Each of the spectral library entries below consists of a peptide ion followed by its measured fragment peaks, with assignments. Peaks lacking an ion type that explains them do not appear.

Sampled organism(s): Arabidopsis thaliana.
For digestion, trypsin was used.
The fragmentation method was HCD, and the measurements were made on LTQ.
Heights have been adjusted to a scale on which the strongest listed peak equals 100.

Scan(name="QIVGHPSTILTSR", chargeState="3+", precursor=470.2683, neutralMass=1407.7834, masses=[101.071, 110.071, 175.118, 214.153, 363.198, 437.752, 476.279, 777.444, 874.498], heights=[14, 100, 57, 17, 30, 17, 38, 13, 36], annotation=["a1", "Imm-H", "y1", "a2", "y3", "y8^2", "y4", "y7", "y8"])
Confidence: 99%

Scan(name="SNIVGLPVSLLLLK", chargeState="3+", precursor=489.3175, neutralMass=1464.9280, masses=[129.102, 130.086, 147.113, 185.056, 202.082, 260.196, 270.180, 314.206, 315.168, 327.201, 340.258, 373.280, 427.293, 441.803, 454.232, 471.251, 486.363, 556.343, 567.312, 584.339, 599.451, 686.480, 785.549, 882.597], heights=[31, 22, 49, 11, 83, 35, 21, 33, 23, 11, 10, 15, 19, 47, 17, 33, 24, 10, 18, 37, 12, 100, 30, 32], annotation=["y1-H2O", "y1-NH3", "y1", "b2-NH3", "b2", "y2", "internal IVG", "internal SLL", "b3", "internal NIV", "internal LLL", "y3", "internal SLLL", "y8^2", "b5-NH3", "b5", "y4", "a6", "b6-NH3", "b6", "y5", "y6", "y7", "y8"])
Confidence: 99%

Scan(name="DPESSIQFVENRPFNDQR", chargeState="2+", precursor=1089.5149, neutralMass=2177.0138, masses=[175.119, 285.166, 286.149, 303.176, 429.159, 498.182, 611.266, 757.333, 776.364, 918.948, 983.471, 1022.987, 1023.488, 1029.477, 1031.997, 1046.517, 1080.513, 1081.001, 1158.516, 1402.654, 1404.666, 1760.820, 1875.858], heights=[7, 2, 3, 76, 1, 2, 2, 1, 6, 6, 2, 1, 7, 1, 100, 3, 6, 14, 1, 1, 2, 7, 11], annotation=["y1", "y2-H2O", "y2-NH3", "y2", "b4", "b5-H2O", "b6-H2O", "b7", "y6", "y15^2", "y16^2", "y17-H2O^2", "y17-NH3^2", "y8-NH3", "y17^2", "y8", "parent-H2O^2", "parent-NH3^2", "y9-NH3", "b12", "y11-NH3", "b15", "b16"])
Confidence: 99%

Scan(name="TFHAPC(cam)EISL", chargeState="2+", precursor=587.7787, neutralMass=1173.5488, masses=[102.055, 110.071, 120.081, 132.102, 201.123, 219.134, 314.208, 386.180, 387.131, 457.217, 843.341, 956.432], heights=[19, 36, 28, 37, 100, 71, 17, 23, 12, 40, 33, 10], annotation=["Imm-E", "Imm-H", "Imm-F", "y1", "y2-H2O", "y2", "y3-H2O", "b3", "internal PC(cam)E", "b4", "b7", "b8"])
Confidence: 99%